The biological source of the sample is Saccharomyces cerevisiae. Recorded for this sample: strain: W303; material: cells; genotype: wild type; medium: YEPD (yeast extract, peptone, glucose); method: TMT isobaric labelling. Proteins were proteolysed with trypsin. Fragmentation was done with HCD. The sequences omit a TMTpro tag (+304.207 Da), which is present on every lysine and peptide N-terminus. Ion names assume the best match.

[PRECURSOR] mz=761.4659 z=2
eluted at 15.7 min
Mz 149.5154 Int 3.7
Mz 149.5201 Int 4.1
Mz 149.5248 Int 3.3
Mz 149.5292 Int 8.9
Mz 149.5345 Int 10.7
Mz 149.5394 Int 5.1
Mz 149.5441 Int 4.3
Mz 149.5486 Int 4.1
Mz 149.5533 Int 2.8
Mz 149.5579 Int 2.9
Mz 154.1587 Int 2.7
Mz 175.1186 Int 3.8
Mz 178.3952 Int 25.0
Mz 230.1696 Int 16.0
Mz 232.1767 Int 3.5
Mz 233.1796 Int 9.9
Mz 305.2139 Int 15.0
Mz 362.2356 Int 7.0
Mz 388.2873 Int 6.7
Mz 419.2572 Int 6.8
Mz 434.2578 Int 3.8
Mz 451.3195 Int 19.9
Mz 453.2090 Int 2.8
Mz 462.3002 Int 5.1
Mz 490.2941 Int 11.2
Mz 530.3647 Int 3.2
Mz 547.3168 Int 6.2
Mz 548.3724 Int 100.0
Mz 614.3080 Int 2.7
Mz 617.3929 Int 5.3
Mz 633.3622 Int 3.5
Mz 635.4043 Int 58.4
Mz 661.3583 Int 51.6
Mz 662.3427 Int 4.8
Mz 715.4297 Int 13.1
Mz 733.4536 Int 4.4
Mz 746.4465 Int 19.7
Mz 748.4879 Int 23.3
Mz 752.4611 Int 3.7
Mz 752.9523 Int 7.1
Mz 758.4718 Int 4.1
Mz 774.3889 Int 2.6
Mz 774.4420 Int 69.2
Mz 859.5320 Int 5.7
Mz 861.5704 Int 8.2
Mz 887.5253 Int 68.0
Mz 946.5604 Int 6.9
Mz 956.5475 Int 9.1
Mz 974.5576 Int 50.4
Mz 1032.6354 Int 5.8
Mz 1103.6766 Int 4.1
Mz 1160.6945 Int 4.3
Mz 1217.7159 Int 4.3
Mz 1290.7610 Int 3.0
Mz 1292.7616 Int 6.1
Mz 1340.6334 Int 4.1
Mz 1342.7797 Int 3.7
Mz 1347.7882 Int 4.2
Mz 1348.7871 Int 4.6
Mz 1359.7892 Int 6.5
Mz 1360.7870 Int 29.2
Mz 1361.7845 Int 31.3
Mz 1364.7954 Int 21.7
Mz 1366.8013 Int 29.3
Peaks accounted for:
451.3195	y1
548.3724	y2
635.4043	y3
748.4879	y4
861.5704	y5
1032.6354	y7
1103.6766	y8
1160.6945	y9
362.2356	b1
419.2572	b2
490.2941	b3
547.3168	b4
661.3583	b5
774.4420	b6
887.5253	b7
974.5576	b8
530.3647	y2-H2O
617.3929	y3-H2O
956.5475	b8-H2O
462.3002	a3
633.3622	a5
746.4465	a6
859.5320	a7
946.5604	a8
752.4611	precursor-H2O^2
752.9523	precursor-NH3^2
305.2139	cleaved tag
Putative peptide: GGAGNIISPK
Confidence in the match: 0.99
Also possible: nothing close
Calculated mass: 1520.9172 Da | Explained intensity: 66% | Cleavages seen: 9 of 9 | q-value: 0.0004 | Taxon: Saccharomyces cerevisiae